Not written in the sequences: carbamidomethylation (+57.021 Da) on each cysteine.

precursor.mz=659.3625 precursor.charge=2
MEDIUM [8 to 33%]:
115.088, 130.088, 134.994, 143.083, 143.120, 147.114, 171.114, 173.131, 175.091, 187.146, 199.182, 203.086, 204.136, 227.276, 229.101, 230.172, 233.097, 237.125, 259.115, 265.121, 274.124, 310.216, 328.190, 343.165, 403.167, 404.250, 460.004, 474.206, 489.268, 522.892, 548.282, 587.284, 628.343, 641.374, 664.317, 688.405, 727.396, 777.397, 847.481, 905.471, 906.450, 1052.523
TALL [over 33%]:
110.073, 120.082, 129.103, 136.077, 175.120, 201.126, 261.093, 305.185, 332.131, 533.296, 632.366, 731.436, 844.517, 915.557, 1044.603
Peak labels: -
Putative peptide: no confident match

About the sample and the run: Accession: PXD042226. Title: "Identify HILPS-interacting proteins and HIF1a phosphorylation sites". The sample analysed here came from Homo sapiens. Conditions of this sample: material: RNA pull-down eluate; treatment: bait: biotinylated sense HILPS RNA. Protease for the digest: trypsin. The spectra come from Q Exactive, and fragmentation was by HCD.